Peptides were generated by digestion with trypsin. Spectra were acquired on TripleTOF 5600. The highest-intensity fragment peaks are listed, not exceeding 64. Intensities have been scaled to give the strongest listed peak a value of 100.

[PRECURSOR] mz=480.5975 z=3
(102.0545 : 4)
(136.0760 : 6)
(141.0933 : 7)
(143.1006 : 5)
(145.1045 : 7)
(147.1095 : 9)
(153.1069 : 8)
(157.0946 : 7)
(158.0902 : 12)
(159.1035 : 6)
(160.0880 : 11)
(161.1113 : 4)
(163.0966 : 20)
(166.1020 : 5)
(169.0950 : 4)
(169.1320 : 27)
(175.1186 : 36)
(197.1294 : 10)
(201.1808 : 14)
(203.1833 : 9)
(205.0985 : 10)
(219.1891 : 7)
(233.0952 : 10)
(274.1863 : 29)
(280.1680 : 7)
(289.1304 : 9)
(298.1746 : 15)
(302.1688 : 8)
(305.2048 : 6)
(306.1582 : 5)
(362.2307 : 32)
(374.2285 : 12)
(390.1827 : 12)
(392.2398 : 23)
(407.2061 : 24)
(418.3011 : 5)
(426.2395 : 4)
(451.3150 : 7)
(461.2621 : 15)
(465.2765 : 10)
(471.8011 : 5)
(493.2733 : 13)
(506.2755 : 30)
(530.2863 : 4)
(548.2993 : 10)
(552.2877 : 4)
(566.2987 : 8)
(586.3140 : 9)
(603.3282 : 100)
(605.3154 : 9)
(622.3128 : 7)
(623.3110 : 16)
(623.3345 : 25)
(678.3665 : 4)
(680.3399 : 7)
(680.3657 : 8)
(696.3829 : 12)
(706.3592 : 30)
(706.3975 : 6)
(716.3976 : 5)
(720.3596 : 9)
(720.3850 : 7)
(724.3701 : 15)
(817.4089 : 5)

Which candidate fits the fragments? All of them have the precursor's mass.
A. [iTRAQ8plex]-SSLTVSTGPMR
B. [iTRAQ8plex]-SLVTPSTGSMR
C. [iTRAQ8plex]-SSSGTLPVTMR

It is C, [iTRAQ8plex]-SSSGTLPVTMR. The matched b and y ions number 3 for A, 3 for B and 10 for C.

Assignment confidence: firm, 99%
Annotated peaks: 158.09 = y1-NH3 | 169.13 = int PV-CO | 175.12 = y1 | 197.13 = int PV | 205.10 = int TM-CO | 233.10 = int TM | 289.13 = y2-NH3 | 298.17 = int PVT | 302.17 = y5++ | 306.16 = y2 | 390.18 = y3-NH3 | 392.24 = b1 | 407.21 = y3 | 461.26 = b2-H2O | 506.28 = y4 | 548.30 = b3-H2O | 566.30 = b3 | 603.33 = y5 | 605.32 = b4-H2O | 623.33 = b4 | 696.38 = a5 | 706.36 = b5-H2O | 724.37 = b5